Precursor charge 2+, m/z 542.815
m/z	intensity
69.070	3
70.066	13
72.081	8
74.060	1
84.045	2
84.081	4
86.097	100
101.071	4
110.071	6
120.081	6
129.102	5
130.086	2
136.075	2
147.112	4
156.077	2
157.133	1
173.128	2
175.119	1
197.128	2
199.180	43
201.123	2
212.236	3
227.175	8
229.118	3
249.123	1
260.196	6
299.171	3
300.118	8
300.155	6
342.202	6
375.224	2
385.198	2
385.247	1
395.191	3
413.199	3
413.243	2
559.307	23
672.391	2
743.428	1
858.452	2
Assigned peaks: y(1) = 147.112, y(2) = 260.196, y(3) = 375.224, y(5) = 559.307, y(6) = 672.391, y(7) = 743.428, y(8) = 858.452, b(2) = 227.175, b(3) = 342.202, b(4) = 413.243, y(1)-H2O = 129.102, y(1)-NH3 = 130.086, a(2) = 199.180, a(4) = 385.247, ID-CO internal = 201.123, ID internal = 229.118, PSD internal = 300.118, IDA internal = 300.155, IPSD internal = 413.199, immonium P = 70.066, immonium K-NH3 = 84.081, immonium L/I = 86.097
Rank 1: IIDAIPSDLK
Confidence: secure
Other candidates: none
Chemical formula: C49H85N11O16
Calculated mass: 1083.6176 Da
Explained intensity: 82%
Bond coverage: 7 of 9
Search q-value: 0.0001
From protein: Nucleobase:cation symporter 2 ( NCS2) family (NCS2) (FTRO_0030430, A0A3F3HEY8)
Residues: 125-134
Measured neutral mass: 1083.615 Da
Residues the ladder does not order: P6-S7

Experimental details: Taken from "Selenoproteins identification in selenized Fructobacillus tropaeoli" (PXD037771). This one is from Fructobacillus tropaeoli. Sample details: strain: CRL 2034; material: cell-free extract; medium: MRSf; time: 24 h growth; extract: size-exclusion chromatography selenium peak fraction, trypsin digest. Peptides were produced with trypsin as the protease. Instrument: Q Exactive HF (fragmentation by HCD).